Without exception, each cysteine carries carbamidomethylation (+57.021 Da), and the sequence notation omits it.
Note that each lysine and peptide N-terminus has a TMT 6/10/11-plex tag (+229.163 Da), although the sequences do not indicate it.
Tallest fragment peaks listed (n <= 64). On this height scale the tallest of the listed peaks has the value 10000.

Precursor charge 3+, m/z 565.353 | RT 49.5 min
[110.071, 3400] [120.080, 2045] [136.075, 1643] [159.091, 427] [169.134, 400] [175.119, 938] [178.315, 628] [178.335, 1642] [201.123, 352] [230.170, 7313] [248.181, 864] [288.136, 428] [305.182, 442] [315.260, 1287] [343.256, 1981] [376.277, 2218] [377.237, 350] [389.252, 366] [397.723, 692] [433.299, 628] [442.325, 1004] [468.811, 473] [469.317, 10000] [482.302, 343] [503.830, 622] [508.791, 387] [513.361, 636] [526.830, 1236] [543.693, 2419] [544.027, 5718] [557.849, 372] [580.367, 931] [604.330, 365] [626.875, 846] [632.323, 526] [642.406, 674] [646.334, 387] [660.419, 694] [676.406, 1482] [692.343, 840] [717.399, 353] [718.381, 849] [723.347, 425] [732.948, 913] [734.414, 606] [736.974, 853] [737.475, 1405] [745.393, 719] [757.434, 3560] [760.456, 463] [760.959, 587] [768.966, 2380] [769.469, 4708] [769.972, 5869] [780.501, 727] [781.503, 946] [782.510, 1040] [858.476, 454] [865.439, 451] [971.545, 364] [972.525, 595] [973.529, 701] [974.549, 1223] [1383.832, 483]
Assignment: LVAEN(deam)KFGK (prob. 0.99)
Modifications: deamidation on N5 | Chemical formula: C70[13C]12H135N14[15N]3O20 | Theoretical neutral mass: 1693.0383 Da | Bond coverage: 8 of 8 | Taxon: Homo sapiens | Precursor neutral mass: 1693.037 Da | Order not fixed by the main ion series: none
Identified fragments:
mz,ion
120.080,imm. F
230.170,whole tag
315.260,a1
343.256,b1
376.277,y1
433.299,y2
442.325,b2
469.317,y4 2+
513.361,b3
526.830,y5 2+
557.849,b6 2+
580.367,y3
626.875,y7 2+
642.406,b4
676.406,y8 2+
757.434,b5

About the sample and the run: Sample organism: Homo sapiens. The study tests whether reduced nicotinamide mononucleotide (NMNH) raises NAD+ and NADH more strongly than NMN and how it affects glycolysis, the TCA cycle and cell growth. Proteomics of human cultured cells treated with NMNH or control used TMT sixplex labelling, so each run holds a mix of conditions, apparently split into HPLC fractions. Recorded for this sample: material: cultured cells. The proteins were cleaved with trypsin. Spectra were recorded on Orbitrap Fusion Lumos using HCD fragmentation.